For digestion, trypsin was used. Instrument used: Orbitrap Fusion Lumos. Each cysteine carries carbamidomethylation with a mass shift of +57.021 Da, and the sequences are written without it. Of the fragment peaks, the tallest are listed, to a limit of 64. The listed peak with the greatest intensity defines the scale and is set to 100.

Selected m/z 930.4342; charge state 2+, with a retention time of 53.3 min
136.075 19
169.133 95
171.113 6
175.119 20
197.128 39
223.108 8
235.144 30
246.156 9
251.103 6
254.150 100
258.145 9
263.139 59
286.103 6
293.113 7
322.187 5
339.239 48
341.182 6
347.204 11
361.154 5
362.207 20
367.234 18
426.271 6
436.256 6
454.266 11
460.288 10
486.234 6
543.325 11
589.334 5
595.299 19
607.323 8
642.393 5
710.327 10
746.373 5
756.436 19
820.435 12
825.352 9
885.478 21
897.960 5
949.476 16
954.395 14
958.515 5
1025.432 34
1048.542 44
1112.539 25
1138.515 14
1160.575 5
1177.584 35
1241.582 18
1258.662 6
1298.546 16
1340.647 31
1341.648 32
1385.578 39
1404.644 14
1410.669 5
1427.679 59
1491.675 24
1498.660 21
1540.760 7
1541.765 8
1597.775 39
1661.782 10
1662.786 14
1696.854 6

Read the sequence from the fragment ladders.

The precursor ion at m/z 930.4342 carries charge 2+, so its neutral mass is 1858.854 Da.

y series, read from the C-terminus, beginning at water plus a proton (19.018):
y1 175.119: +156.101 = R
y2 322.187: +147.068 = F
y4 595.299: +273.112 = maybe C(+57.02) + L/I, or S + W; order not shown
y5 710.327: +115.028 = D
y6 825.352: +115.025 = D
y7 954.395: +129.043 = E
y8 1025.432: +71.037 = A
y9 1138.515: +113.083 = L/I
y10 1298.546: +160.031 = C(+57.02)
y11 1385.578: +87.032 = S
y12 1498.660: +113.082 = L/I
From the final y ion to the full peptide (MH+): 361.20 = a stretch that the mass alone does not identify

b series, read from the N-terminus, beginning at a proton (1.007):
b2 263.139: +262.132 = maybe V + Y; order not shown
b3 362.207: +99.068 = V

These steps get as far as <gap 262.132>VLSCLAEDD<gap 273.112>FR, leaving the gaps open. I and L are not distinguished.

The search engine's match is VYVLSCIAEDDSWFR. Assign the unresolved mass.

262.132 = VY (calculated 262.132)
273.112 = SW (calculated 273.111)
Its calculated mass is 1858.856 Da, and the precursor gives 1858.854.

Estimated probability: 99%
Peaks accounted for: 136.075 (immonium Y), 175.119 (y1), 235.144 (a2), 263.139 (b2), 322.187 (y2), 361.154 (int LSC), 362.207 (b3), 595.299 (y4), 710.327 (y5), 825.352 (y6), 954.395 (y7), 1025.432 (y8), 1138.515 (y9), 1298.546 (y10), 1385.578 (y11), 1498.660 (y12)